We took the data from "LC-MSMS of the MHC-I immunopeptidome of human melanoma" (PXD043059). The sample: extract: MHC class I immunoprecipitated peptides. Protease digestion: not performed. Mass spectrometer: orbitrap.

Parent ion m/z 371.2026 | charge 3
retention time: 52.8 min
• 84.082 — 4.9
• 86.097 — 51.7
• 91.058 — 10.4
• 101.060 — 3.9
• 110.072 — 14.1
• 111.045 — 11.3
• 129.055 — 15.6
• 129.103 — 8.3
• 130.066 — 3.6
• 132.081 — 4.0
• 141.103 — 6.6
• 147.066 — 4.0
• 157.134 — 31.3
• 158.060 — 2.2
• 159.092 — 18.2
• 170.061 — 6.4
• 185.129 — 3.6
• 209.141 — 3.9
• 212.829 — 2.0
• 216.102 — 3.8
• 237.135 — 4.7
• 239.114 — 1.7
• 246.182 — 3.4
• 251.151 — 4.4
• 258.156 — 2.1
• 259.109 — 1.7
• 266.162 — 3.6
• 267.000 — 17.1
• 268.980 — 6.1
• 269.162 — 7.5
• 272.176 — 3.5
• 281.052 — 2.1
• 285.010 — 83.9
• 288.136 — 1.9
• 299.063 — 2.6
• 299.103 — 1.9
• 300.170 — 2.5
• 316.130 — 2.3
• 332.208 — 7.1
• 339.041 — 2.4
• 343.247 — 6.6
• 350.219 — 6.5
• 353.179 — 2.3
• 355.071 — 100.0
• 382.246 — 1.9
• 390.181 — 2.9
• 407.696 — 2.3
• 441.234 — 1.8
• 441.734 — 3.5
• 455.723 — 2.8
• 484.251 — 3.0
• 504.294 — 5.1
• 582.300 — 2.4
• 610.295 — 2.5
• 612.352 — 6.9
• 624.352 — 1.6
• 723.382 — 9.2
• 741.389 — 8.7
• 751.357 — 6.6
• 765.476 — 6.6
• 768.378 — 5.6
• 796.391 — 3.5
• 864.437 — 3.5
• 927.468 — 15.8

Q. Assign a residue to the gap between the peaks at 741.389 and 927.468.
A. Difference 186.079, in line with tryptophan (W) (residue mass 186.079).

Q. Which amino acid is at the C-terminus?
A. Leucine or isoleucine, written L/I.

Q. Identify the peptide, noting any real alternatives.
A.
1. ALWEKNTHL (prob. 99%)

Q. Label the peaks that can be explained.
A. {"86.10": "Imm-L/I", "157.13": "a2", "159.09": "Imm-W", "927.47": "y7", "110.07": "Imm-H", "723.38": "y6-H2O", "741.39": "y6", "269.16": "y2", "612.35": "y5", "84.08": "Imm-K-NH3", "251.15": "y2-H2O", "185.13": "b2", "484.25": "y4", "455.72": "y7-NH3++"}